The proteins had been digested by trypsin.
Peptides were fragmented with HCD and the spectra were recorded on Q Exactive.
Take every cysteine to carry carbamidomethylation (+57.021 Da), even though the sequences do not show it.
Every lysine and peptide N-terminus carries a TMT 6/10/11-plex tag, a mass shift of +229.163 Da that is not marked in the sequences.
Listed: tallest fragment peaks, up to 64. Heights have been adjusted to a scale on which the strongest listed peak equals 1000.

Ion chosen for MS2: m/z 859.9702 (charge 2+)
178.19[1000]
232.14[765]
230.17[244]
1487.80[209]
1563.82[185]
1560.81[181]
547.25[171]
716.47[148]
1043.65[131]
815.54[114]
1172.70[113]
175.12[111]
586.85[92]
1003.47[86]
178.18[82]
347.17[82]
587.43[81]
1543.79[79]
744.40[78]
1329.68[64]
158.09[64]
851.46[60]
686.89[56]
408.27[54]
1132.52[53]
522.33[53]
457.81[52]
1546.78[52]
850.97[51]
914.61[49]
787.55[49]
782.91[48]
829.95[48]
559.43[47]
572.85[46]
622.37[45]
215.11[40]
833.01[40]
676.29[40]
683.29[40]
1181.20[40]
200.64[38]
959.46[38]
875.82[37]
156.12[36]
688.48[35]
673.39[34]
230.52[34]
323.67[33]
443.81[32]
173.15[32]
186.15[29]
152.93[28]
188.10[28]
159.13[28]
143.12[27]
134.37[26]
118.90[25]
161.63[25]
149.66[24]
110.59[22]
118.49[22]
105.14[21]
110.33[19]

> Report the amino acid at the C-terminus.
The residue is arginine (R).

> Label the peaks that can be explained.
158.09 → y1-NH3+
175.12 → y1+
215.11 → y2-NH3+
230.17 → whole tag
232.14 → y2+
347.17 → y3+
522.33 → b5++
547.25 → y5+
559.43 → a1+
586.85 → b6++
587.43 → b1+
622.37 → b7++
676.29 → y6+
686.89 → b8++
688.48 → a2+
716.47 → b2+
744.40 → b9++
787.55 → a3+
815.54 → b3+
850.97 → prec-H2O++
851.46 → prec-NH3++
914.61 → b4+
1003.47 → y9+
1043.65 → b5+
1132.52 → y10+
1172.70 → b6+
1487.80 → b9+

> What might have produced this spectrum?
KEVVEEAEN[Deamidated]GR
Match probability: 99%